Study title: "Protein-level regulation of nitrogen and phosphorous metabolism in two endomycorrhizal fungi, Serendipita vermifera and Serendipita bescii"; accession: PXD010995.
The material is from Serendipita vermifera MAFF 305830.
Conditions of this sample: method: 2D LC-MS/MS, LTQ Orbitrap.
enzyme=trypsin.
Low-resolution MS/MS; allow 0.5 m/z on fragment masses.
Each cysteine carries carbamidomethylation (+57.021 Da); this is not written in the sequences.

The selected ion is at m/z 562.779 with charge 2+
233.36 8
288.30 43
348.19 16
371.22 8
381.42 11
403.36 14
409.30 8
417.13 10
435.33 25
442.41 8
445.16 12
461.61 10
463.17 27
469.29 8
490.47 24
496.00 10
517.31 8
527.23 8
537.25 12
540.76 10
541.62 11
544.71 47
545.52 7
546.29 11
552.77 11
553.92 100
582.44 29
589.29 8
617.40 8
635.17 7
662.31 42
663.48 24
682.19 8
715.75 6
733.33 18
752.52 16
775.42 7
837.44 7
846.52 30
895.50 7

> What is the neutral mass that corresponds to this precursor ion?
The calculation (m/z − 1.00728) × 2 returns 1123.543 Da.

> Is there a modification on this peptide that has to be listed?
No reportable modification.

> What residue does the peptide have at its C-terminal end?
R, that is, arginine.

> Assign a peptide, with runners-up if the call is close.
YDLATASDLR
Match confidence: near certain

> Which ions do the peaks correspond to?
ion	m/z
y2 +LR	288.30
y3 +D	403.36
y4 +S	490.47
y6 +TA	662.31
y7 +A	733.33
y8 +L	846.52
b4	463.17
b6 +TA	635.17
b8 +SD	837.44
b4-H2O	445.16
b5-H2O	546.29
b6-H2O	617.40
a4	435.33
precursor-H2O++	553.92
y6 isotope	663.48